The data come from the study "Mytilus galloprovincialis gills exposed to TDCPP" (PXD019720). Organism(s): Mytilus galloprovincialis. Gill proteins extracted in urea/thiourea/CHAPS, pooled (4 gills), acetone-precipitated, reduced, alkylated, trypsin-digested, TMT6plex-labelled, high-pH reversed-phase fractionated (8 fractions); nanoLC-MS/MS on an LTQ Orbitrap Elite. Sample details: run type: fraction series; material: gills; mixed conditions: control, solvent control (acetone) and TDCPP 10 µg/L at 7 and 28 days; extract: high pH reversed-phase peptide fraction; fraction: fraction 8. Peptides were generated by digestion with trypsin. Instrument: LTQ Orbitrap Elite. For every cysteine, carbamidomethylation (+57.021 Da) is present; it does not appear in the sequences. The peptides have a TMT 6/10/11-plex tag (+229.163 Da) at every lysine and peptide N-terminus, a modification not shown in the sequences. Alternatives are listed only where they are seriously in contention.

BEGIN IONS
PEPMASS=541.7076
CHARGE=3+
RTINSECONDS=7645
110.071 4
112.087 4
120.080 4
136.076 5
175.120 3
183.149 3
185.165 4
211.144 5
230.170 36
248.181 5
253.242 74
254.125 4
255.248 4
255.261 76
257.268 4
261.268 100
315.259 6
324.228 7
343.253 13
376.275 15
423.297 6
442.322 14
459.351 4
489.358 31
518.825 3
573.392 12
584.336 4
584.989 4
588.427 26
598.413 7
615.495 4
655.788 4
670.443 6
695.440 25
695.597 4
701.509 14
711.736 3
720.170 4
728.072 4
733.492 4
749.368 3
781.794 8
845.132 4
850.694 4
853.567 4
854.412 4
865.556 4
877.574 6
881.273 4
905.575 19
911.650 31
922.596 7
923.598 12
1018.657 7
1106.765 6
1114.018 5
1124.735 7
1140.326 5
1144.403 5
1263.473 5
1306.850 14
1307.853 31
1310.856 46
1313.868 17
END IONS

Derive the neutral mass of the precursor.
1622.101 Da. Working: subtract the proton mass 1.00728 from the m/z, then multiply by 3.

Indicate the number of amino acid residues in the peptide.
Number of residues: 10.

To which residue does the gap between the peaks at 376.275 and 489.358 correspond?
It works out to 113.083, which fits leucine or isoleucine (L/I) (residue mass 113.084).

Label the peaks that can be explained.
112.087 -> Imm-R-17; 230.170 -> intact tag; 315.259 -> a_1; 324.228 -> int PLL; 343.253 -> b_1; 376.275 -> y_1; 423.297 -> int PLLV; 442.322 -> b_2; 489.358 -> y_2; 588.427 -> y_3; 695.440 -> b_4-17; 701.509 -> y_4; 905.575 -> b_6-17; 911.650 -> y_6; 922.596 -> b_6; 1018.657 -> b_7-17

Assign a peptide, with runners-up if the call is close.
{"IVNRPLLVLK": "99%"}

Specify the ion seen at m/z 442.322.
The ion b_2 gives the peak at m/z 442.322; it corresponds to the first 2 residues (IV), charge 1+.

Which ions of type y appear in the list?
y1, y2, y3, y4 and y6.

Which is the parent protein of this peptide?
Fascin (MGAL_10B027908, A0A8B6FU64), residues 385 to 394 (not unique: other genes encoding it, 1).